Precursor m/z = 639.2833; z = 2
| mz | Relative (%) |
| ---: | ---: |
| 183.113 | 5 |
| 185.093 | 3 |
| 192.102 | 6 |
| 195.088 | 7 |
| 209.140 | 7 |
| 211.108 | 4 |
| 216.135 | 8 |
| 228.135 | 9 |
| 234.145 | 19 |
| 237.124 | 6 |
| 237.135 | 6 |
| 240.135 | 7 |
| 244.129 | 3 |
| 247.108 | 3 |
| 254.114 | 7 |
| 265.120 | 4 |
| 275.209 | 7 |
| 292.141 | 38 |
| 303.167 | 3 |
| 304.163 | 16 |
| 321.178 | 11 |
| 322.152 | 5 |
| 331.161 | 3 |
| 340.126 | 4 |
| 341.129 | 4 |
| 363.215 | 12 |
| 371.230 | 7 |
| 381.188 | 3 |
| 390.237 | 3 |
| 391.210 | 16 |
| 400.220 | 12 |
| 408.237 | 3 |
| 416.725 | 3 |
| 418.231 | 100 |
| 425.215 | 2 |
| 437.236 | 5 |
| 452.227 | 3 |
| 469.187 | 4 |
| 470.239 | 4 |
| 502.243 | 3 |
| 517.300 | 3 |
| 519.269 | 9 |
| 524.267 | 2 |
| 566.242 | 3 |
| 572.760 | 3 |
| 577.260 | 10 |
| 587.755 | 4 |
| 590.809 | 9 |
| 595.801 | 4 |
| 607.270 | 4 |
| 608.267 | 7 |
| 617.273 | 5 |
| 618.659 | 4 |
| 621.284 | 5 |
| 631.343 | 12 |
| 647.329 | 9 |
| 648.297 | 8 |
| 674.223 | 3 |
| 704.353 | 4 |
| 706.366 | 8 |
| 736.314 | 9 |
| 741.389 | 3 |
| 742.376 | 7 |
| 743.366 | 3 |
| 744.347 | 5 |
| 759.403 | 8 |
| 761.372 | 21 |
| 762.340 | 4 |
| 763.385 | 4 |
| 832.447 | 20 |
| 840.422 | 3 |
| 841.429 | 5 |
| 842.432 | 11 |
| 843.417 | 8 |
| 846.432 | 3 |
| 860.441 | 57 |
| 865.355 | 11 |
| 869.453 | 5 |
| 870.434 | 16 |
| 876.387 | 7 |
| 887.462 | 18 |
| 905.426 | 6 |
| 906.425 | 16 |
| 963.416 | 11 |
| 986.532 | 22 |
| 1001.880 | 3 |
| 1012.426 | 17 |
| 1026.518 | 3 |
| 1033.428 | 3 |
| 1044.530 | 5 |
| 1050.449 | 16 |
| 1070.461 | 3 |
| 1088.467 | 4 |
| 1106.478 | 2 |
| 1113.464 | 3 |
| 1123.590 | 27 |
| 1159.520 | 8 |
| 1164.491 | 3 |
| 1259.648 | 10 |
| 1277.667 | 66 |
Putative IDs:
#1 LNSSNNASADER	90%
Mods: none | Calculated mass: 1276.5644 Da | Backbone bonds with an ion: 8 of 11 | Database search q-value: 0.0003 | Organism: Saccharomyces cerevisiae | Measured neutral mass: 1276.552 Da | Peptide ends: one end was not made by the enzyme | Stretches of unproven order: S8-D10, E11-R12
Fragment assignments: b2-NH3 (211.108), b2 (228.135), y2 (304.163), y5 (577.260), y6 (648.297), y7 (762.340), y8 (876.387), y9 (963.416), y10-NH3 (1033.428), y10 (1050.449), y11 (1164.491)

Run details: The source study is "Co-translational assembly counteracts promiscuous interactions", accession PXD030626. The sample originates from Saccharomyces cerevisiae. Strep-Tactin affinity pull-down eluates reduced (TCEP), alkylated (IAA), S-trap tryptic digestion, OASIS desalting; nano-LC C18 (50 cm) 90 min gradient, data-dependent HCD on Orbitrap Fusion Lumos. Recorded for this sample: material: affinity pull-down eluate. Enzyme: trypsin. Data were collected on Orbitrap Fusion Lumos. Fragments with a clear isotope pattern were recalculated as singly charged ions.